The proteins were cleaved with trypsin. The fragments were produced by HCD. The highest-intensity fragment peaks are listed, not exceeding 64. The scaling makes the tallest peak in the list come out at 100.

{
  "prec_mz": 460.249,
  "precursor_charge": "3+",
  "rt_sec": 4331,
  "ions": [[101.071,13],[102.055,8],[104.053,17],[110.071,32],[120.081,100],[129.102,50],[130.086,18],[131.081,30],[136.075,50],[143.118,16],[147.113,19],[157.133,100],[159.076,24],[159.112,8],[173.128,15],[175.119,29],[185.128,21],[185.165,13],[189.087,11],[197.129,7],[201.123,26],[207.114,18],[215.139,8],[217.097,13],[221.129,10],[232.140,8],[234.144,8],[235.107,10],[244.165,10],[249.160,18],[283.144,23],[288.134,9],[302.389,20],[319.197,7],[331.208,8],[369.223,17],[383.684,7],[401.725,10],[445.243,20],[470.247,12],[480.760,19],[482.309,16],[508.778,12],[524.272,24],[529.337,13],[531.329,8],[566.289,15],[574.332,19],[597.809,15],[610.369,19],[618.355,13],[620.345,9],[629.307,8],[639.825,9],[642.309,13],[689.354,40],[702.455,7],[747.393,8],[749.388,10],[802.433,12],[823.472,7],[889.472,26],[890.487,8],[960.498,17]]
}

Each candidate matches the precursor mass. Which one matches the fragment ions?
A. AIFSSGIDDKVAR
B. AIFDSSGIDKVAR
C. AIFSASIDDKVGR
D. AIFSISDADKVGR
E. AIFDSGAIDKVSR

Candidate C: AIFSASIDDKVGR. Totals of matched b and y ions: 6 for A, 4 for B, 14 for C, 9 for D and 4 for E.

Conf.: very high, 99%
Peak annotations:
| m/z | ion |
|---|---|
| 120.081 | imm F |
| 157.133 | a(2) |
| 175.119 | y(1) |
| 185.128 | b(2) |
| 232.140 | y(2) |
| 331.208 | y(3) |
| 401.725 | y(7)++ |
| 445.243 | y(8)++ |
| 480.760 | y(9)++ |
| 524.272 | y(10)++ |
| 574.332 | y(5) |
| 597.809 | y(11)++ |
| 689.354 | y(6) |
| 802.433 | y(7) |
| 889.472 | y(8) |
| 890.487 | y(8) 13C |
| 960.498 | y(9) |